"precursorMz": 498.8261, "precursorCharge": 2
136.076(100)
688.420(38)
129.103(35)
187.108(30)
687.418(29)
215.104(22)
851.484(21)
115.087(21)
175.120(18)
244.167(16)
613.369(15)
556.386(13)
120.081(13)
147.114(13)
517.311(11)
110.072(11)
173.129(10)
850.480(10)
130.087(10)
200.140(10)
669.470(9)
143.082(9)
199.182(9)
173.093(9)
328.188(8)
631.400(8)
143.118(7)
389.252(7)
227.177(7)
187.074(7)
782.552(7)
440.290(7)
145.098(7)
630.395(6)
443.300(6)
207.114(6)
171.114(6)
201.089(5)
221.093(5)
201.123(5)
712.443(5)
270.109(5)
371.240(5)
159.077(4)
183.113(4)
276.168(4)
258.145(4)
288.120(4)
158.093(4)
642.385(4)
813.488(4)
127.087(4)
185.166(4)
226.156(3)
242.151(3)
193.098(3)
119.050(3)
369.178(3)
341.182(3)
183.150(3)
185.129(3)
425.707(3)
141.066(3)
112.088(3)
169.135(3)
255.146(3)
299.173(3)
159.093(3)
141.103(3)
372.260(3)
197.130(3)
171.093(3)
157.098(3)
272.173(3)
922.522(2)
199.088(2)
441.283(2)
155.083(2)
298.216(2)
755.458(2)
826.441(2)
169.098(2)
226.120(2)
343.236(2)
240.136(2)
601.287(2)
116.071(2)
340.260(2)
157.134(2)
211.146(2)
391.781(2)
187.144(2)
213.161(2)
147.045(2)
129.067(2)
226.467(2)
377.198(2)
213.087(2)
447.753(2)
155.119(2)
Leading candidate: DVLLLAKPK (secure)
Mods: none
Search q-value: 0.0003
Neutral mass: 995.638 Da
Stretches of unproven order: D1-V2
Interpreted peaks:
* 129.103 = y1-H2O
* 130.087 = y1-NH3
* 147.114 = y1
* 187.108 = a2
* 215.104 = b2
* 226.156 = y2-H2O
* 244.167 = y2
* 328.188 = b3
* 372.260 = y3
* 391.781 = y7²⁺
* 443.300 = y4
* 556.386 = y5
* 669.470 = y6
* 782.552 = y7

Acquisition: The digest was prepared with trypsin. Frag. method: HCD.